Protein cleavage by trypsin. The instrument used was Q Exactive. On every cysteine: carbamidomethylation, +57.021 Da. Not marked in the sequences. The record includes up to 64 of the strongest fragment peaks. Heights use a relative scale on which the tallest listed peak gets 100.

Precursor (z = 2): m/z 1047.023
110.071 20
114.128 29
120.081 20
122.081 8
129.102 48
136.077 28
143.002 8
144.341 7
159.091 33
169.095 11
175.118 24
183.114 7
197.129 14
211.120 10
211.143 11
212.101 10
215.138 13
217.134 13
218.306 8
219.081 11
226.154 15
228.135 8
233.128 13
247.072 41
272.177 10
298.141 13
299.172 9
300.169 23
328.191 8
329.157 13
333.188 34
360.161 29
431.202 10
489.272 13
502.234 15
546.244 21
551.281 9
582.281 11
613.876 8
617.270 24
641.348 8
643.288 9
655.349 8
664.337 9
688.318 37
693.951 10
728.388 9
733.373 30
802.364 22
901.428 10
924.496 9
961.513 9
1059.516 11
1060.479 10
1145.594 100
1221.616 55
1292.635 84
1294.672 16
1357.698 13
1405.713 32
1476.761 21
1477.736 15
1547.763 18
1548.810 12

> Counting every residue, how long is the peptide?
A total of 19 residues.

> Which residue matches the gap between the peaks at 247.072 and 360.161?
The peaks are 113.089 apart, matching leucine or isoleucine (L/I) with residue mass 113.084.

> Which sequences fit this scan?
DMLWAAIFPSLDLATDSAR, probability 99%

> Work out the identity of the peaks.
y(1)+ +R	175.118
y(3)+ +SA	333.188
y(7)+	733.373
y(9)+ +LD	961.513
y(11)+ +PS	1145.594
y(12)+ +F	1292.635
y(13)+ +I	1405.713
y(14)+ +A	1476.761
b(2)+ +DM	247.072
b(3)+ +L	360.161
b(4)+ +W	546.244
b(5)+ +A	617.270
b(6)+ +A	688.318
a(2)+	219.081
int. LW-CO	272.177
int. LW	300.169
int. WAA	329.157
imm F	120.081
imm W	159.091

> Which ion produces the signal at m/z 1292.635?
m/z 1292.635 is assigned as y(12)+, that is, the last 12 residues (FPSLDLATDSAR), charge 1+.

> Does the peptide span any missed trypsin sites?
No missed cleavages.

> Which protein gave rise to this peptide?
AsnC family transcriptional regulator (CAB90_03421, A0A2I7WBF5), residues 115 to 133; the same sequence is also encoded elsewhere (other genes: 1).